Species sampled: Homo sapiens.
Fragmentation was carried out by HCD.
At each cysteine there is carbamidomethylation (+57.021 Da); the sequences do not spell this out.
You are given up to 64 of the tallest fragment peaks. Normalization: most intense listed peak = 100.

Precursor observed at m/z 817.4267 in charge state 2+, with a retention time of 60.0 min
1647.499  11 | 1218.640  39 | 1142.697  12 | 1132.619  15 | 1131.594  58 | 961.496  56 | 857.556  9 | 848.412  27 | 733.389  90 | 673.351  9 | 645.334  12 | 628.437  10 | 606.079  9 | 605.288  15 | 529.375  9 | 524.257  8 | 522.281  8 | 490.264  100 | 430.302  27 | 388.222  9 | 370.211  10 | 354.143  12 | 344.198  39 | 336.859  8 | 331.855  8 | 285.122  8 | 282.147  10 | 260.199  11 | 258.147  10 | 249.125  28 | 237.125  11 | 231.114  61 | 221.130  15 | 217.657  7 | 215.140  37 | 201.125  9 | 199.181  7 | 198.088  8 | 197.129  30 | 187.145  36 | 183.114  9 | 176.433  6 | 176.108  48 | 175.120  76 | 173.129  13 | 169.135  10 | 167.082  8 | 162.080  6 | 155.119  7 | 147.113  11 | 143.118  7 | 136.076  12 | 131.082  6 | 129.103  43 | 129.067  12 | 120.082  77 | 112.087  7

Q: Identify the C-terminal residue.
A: Arginine [R].

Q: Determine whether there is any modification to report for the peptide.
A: Negative.

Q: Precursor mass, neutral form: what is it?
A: 1632.839 Da, from (m/z − 1.00728) × 2.

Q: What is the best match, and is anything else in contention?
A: AGSSLSGILDKDLSDR (confidence 0.99)

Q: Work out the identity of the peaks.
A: 112.087 imm. R-NH3, 129.067 b2, 175.120 y1, 198.088 b3-H2O, 258.147 int(LSG), 285.122 b4-H2O, 490.264 y4, 605.288 y5, 673.351 b8, 733.389 y6, 848.412 y7, 961.496 y8, 1131.594 y10, 1218.640 y11

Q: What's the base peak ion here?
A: For m/z 490.264, the assignment is y4: the last 4 residues (LSDR), charge 1+.

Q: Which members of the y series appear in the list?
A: y1, y4, y5, y6, y7, y8, y10 and y11.